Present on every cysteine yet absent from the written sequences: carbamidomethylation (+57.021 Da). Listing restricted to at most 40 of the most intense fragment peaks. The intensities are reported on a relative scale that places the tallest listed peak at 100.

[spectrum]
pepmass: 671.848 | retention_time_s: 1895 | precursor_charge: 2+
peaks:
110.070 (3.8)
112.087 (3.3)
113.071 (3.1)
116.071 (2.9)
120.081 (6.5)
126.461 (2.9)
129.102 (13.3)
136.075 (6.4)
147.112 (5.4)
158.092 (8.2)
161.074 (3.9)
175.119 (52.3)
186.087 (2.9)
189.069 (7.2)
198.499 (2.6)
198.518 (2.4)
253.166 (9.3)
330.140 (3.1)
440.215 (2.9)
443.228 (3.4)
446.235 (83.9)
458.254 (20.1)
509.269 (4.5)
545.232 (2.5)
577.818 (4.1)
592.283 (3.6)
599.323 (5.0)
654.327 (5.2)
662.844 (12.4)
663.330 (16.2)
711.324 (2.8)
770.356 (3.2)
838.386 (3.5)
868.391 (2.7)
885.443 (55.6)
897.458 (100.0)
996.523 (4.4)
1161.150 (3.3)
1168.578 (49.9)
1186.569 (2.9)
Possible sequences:
#1 GMLRPGLGDVGDR 0.90
Matched intensity: 81%
Cleavages seen: 5 of 12
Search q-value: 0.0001
From protein: uracil phosphoribosyltransferase (SMACR_00078, A0A8S8ZHV5)
Protein positions: 208-220
Measured neutral mass: 1341.681 Da
Labelled peaks:
- 175.119: y1
- 446.235: y4
- 885.443: y9
- 443.228: y9^2
- 577.818: y11^2
- 189.069: b2
- 458.254: b4
- 897.458: b9
- 996.523: b10
- 1168.578: b12
- 158.092: y1-NH3
- 330.140: y3-NH3
- 161.074: a2
- 662.844: precursor-H2O^2
- 663.330: precursor-NH3^2
- 440.215: internal PGLGD
- 112.087: imm. R-NH3

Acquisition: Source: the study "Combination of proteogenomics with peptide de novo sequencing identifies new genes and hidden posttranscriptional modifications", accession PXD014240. The sample under study is from Sordaria macrospora. Experimental condition: strain: R19027 (wild type); genotype: wild type; genome: PRJNA391581; material: mycelium; time: 7 days; medium: BMM liquid medium; method: trypsin digestion, pH 8. The sample was digested using trypsin.